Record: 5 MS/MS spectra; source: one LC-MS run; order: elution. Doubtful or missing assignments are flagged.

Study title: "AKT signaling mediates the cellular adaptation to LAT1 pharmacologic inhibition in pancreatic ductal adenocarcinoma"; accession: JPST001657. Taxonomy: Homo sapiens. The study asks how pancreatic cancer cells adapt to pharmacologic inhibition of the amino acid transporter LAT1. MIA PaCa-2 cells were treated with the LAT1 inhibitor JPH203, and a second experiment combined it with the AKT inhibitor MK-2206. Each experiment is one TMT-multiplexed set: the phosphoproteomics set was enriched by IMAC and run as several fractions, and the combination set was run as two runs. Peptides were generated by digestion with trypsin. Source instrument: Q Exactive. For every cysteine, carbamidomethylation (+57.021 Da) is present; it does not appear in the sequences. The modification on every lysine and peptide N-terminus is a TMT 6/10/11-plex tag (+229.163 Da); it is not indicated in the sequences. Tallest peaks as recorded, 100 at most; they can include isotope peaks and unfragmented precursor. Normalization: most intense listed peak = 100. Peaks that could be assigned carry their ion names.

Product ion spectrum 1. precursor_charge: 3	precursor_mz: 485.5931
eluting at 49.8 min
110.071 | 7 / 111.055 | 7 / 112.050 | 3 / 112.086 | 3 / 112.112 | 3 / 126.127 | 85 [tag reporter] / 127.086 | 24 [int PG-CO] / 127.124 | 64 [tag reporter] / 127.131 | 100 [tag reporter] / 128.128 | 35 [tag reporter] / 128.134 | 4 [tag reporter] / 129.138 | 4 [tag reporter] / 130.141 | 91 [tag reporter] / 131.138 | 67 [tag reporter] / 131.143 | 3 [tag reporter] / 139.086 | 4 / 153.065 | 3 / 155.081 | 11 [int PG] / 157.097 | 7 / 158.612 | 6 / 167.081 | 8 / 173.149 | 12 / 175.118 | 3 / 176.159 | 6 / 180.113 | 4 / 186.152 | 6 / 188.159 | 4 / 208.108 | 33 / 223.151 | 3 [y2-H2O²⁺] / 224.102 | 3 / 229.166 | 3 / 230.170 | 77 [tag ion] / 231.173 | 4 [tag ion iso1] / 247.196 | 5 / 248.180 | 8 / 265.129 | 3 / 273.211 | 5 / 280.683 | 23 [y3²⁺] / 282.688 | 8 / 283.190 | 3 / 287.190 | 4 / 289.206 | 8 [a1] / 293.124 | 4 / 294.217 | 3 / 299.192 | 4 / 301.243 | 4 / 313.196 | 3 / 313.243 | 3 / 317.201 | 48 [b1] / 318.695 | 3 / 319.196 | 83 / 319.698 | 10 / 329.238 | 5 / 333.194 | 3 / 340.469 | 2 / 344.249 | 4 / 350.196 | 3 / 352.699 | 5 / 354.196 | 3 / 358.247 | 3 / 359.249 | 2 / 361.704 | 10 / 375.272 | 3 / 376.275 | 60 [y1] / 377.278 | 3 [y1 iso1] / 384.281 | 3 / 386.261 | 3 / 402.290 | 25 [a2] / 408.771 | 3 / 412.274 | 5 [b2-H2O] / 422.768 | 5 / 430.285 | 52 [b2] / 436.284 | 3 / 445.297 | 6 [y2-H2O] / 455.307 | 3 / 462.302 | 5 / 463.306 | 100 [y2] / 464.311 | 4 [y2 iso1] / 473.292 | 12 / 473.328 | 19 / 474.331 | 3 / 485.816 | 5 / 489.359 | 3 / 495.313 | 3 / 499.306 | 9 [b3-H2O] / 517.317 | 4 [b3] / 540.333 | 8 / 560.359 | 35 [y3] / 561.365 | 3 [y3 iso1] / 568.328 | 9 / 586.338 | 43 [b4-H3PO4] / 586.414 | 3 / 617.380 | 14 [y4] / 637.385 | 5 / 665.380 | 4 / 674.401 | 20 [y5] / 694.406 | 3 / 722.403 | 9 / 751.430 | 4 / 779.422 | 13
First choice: SLSS[Phospho]PGGPSK (0.98)
Chemical formula: C54[13C]8H106N13[15N]2O22P | Bonds covered: 8 of 9 | Residues whose order the peaks leave open: S4-P5

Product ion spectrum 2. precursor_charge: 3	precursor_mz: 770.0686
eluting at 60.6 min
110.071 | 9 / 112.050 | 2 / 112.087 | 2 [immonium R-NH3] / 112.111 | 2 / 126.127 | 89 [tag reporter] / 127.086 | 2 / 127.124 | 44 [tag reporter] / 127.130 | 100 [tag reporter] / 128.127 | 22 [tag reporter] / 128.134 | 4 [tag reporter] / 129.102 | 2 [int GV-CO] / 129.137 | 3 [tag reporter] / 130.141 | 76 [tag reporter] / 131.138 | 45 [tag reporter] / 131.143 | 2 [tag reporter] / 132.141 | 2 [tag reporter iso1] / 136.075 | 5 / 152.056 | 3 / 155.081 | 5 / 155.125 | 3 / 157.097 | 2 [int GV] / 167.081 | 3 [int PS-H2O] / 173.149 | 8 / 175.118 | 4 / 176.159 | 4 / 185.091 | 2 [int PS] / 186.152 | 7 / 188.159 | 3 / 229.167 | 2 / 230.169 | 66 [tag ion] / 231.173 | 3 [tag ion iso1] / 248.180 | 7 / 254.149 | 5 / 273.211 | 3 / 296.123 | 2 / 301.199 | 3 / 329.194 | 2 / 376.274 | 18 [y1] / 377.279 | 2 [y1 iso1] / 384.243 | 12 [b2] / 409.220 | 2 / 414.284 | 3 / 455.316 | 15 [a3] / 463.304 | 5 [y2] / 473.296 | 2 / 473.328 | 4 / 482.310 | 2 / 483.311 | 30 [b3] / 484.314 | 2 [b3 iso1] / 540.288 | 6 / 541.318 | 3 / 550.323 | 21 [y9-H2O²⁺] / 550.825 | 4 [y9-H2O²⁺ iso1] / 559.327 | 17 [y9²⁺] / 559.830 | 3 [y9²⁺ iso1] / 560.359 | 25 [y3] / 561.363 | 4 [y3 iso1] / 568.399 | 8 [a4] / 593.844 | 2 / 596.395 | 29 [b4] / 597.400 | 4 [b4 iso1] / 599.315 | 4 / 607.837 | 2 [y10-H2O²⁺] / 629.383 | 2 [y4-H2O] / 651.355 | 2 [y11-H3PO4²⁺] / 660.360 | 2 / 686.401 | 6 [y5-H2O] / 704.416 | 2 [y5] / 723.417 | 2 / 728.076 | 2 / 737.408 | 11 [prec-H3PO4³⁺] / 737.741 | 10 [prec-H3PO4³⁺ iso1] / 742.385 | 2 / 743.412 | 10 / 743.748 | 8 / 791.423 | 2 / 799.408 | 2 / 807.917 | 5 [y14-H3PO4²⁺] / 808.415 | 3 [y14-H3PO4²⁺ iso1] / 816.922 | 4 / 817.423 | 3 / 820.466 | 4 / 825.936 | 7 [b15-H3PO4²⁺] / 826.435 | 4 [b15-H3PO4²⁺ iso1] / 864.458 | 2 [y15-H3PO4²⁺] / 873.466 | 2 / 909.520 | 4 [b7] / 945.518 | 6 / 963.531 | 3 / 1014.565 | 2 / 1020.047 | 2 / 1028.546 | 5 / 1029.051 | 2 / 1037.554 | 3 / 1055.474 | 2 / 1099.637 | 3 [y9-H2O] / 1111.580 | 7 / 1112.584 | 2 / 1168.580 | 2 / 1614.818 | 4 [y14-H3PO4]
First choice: PGVIPSES[Phospho]N[Deamidated]GLSRGSPSK (0.90)
Chemical formula: C90[13C]8H165N24[15N]2O35P | Bonds covered: 9 of 17 | Residues whose order the peaks leave open: P1-G2, P5-E7, S8-N9, G10-R13, G14-S15

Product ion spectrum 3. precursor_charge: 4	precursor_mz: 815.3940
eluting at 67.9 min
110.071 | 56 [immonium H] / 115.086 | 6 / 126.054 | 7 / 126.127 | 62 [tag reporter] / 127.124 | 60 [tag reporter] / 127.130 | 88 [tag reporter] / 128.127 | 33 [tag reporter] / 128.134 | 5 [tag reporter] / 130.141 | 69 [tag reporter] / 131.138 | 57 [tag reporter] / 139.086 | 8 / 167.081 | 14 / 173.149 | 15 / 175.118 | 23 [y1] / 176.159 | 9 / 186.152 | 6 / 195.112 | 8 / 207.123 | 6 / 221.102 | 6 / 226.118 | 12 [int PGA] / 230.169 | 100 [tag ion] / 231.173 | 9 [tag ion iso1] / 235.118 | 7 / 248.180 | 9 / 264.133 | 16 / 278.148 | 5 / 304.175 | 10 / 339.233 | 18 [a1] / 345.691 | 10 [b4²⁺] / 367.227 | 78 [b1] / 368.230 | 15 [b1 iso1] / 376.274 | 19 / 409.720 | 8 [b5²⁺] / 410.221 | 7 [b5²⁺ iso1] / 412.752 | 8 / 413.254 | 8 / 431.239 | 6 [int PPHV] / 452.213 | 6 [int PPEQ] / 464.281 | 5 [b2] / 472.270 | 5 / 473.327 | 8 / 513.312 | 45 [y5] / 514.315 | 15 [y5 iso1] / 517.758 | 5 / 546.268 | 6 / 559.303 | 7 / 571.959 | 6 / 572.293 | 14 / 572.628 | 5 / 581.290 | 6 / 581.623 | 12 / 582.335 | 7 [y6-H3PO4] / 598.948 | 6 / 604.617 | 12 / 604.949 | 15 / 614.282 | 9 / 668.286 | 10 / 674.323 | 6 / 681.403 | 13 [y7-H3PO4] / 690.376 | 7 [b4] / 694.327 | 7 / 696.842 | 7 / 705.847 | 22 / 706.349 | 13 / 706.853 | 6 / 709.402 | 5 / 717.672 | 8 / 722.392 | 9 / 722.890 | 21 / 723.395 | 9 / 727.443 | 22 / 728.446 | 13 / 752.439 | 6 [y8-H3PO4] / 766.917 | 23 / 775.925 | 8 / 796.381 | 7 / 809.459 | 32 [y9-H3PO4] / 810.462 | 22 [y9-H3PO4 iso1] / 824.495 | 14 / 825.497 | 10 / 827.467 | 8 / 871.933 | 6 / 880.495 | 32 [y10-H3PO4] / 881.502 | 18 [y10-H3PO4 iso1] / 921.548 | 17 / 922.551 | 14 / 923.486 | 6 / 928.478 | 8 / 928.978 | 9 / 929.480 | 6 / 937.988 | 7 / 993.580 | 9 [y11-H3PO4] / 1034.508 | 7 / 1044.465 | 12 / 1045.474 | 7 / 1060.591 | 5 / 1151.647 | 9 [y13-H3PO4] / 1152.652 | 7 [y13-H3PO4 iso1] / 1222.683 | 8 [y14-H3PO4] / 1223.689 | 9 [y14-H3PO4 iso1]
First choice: HPPEQTNGVHT[Phospho]PPHVASALAGAVS[Phospho]PGALR via the M+1 peak (0.60) or HPPEQT[Phospho]NGVHTPPHVASALAGAVS[Phospho]PGALR via the M+1 peak (0.30)

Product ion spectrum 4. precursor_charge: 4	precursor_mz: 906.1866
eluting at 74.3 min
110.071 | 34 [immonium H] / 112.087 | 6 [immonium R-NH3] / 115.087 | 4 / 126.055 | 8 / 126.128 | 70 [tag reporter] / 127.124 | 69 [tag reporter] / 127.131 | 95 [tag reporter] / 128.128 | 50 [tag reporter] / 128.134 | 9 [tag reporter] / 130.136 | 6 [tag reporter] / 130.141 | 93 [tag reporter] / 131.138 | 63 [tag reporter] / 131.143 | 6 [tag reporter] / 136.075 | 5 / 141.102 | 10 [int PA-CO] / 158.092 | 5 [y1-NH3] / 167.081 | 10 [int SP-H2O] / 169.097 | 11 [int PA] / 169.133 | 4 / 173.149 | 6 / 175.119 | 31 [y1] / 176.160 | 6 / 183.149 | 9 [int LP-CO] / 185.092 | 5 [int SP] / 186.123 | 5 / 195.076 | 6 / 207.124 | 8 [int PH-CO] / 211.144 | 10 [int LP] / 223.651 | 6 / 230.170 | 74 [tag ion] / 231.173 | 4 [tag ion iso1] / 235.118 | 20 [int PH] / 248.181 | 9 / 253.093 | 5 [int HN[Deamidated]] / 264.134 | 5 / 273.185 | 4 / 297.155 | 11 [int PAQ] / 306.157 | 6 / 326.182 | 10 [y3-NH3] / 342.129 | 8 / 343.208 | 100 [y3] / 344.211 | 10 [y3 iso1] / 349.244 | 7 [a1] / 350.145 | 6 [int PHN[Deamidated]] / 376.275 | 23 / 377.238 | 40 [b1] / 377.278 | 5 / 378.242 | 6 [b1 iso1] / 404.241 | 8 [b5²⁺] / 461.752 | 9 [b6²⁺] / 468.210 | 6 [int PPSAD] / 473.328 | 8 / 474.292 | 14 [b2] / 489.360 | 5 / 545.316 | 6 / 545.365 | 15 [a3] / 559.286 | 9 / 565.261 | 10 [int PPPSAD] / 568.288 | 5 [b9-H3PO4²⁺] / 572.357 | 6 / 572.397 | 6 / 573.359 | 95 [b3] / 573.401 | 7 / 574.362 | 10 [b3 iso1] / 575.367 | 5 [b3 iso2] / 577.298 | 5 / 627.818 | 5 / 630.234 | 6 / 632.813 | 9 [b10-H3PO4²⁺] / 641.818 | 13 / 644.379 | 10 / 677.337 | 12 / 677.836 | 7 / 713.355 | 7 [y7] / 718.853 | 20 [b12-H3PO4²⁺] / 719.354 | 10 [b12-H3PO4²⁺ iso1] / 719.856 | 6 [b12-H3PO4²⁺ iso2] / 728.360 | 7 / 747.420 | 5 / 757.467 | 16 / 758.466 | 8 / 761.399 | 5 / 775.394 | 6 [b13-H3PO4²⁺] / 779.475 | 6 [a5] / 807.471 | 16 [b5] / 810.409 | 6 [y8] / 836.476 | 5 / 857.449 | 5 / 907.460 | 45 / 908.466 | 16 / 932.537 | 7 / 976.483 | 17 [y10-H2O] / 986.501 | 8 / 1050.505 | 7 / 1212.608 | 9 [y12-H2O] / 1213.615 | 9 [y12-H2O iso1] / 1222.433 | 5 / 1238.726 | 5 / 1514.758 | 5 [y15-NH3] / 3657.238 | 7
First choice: FPVPHN[Deamidated]GS[Phospho]SEATLPAQM[Oxidation]STLHVSPPPSADPAR (0.90)
Chemical formula: C152[13C]4H243N41[15N]O53PS | Bonds covered: 9 of 31 | Residues whose order the peaks leave open: P4-H5, G7-P24, P26-D29, P30-A31

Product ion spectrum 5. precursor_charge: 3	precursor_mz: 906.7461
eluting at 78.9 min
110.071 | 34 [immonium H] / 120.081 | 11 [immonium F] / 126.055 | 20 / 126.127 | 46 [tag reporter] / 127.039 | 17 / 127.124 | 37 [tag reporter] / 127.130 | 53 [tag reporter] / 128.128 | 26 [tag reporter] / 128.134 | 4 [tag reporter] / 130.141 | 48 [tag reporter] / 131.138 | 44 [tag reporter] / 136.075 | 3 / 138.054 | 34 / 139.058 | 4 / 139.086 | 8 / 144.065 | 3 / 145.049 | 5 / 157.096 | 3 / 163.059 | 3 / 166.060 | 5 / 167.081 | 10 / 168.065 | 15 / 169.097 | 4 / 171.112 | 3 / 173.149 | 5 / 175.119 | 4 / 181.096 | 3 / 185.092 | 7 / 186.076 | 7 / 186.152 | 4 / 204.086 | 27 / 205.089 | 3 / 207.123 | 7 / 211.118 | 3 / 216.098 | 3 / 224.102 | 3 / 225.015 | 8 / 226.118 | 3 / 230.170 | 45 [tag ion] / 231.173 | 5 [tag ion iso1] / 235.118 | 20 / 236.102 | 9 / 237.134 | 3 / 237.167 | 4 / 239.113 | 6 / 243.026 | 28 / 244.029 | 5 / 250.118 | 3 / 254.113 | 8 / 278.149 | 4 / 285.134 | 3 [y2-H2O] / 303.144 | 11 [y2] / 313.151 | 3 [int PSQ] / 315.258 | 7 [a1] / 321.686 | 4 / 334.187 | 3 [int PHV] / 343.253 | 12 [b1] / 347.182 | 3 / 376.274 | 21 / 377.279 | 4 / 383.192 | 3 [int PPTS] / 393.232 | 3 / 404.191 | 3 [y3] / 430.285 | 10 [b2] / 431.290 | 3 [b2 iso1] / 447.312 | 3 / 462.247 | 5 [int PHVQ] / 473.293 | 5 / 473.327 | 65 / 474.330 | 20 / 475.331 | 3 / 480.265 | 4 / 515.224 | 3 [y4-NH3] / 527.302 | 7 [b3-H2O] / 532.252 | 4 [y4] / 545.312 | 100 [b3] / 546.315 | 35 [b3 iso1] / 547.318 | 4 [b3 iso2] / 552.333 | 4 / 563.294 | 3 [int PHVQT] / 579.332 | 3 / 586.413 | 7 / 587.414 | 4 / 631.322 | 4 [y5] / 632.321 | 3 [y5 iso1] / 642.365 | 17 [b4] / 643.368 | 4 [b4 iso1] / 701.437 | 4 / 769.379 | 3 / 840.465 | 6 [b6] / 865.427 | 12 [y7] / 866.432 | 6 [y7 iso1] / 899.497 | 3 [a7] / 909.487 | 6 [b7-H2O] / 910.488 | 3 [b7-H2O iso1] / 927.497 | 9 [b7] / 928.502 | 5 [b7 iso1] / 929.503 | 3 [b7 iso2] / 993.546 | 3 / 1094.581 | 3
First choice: LSDPPTSPSS[Phospho]PSQMMPHVQTHF via the M+1 peak (0.60) or LSDPPTSPSSPS[Phospho]QMMPHVQTHF via the M+1 peak (0.20) or LSDPPTSPS[Phospho]SPSQMMPHVQTHF via the M+1 peak (0.15)